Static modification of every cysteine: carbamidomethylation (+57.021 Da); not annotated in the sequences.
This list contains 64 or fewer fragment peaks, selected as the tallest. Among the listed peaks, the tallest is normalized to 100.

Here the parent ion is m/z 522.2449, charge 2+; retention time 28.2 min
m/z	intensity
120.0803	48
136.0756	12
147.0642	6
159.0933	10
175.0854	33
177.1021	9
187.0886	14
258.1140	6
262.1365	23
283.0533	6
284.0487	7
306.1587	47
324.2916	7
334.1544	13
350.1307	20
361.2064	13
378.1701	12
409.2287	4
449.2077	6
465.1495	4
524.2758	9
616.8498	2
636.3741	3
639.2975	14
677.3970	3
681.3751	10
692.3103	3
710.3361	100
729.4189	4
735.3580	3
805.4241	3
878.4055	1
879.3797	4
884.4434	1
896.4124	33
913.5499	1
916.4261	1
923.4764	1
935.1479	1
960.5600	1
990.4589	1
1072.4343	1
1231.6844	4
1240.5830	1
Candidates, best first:
#1 FWADYVDK (confident)
Chemical formula: C51H66N10O14
Calculated mass: 1042.4760 Da
Error: -0.7 ppm
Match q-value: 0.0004
Fragment matches:
120.0803	48	Imm-F
136.0756	12	Imm-Y
147.0642	6	?
159.0933	10	Imm-W
175.0854	33	?
177.1021	9	?
187.0886	14	?
258.1140	6	?
262.1365	23	y2
283.0533	6	?
284.0487	7	?
306.1587	47	a2
324.2916	7	?
334.1544	13	b2
350.1307	20	?
361.2064	13	y3
378.1701	12	?
409.2287	4	?
449.2077	6	?
465.1495	4	?
524.2758	9	y4
616.8498	2	?
636.3741	3	?
639.2975	14	y5
677.3970	3	?
681.3751	10	?
692.3103	3	?
710.3361	100	y6
729.4189	4	?
735.3580	3	?
805.4241	3	?
878.4055	1	y7-H2O
879.3797	4	b7-H2O
884.4434	1	?
896.4124	33	y7
913.5499	1	?
916.4261	1	?
923.4764	1	?
935.1479	1	?
960.5600	1	?
990.4589	1	?
1072.4343	1	?
1231.6844	4	?
1240.5830	1	?

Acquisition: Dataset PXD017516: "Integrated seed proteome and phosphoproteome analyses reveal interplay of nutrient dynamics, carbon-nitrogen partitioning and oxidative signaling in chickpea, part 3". Biological source: Cicer arietinum. The sample: material: seed; extract: TiO2 phosphopeptide enrichment. The digestion used trypsin. Instrument = TripleTOF 6600.